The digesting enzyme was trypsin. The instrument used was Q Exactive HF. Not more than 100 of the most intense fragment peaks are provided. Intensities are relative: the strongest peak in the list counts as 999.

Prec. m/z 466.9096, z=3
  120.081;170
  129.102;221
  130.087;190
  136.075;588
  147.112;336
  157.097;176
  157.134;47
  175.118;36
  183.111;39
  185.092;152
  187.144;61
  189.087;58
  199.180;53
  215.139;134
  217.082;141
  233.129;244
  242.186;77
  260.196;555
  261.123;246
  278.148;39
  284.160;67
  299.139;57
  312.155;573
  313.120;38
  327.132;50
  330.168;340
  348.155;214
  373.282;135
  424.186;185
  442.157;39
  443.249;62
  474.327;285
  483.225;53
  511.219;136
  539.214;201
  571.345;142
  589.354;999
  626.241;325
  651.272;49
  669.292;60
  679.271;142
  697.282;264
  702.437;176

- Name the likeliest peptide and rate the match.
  {"SPYYDAIDTLLK": "99%"}

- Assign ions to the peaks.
  * 129.102 = y1-H2O
* 130.087 = y1-NH3
* 136.075 = imm. Y
* 147.112 = y1
* 157.097 = a2
* 185.092 = b2
* 187.144 = y3²⁺
* 189.087 = int DT-CO
* 215.139 = int TL
* 217.082 = int DT
* 233.129 = int PY-CO
* 242.186 = y2-H2O
* 260.196 = y2
* 261.123 = int PY
* 299.139 = int YY-CO
* 312.155 = int IDT-H2O
* 327.132 = int YY
* 330.168 = int IDT
* 348.155 = b3
* 373.282 = y3
* 424.186 = int PYY
* 442.157 = int YYD
* 443.249 = int IDTL
* 474.327 = y4
* 483.225 = a4
* 511.219 = b4
* 539.214 = int PYYD
* 571.345 = y5-H2O
* 589.354 = y5
* 626.241 = b5
* 679.271 = b6-H2O
* 697.282 = b6
* 702.437 = y6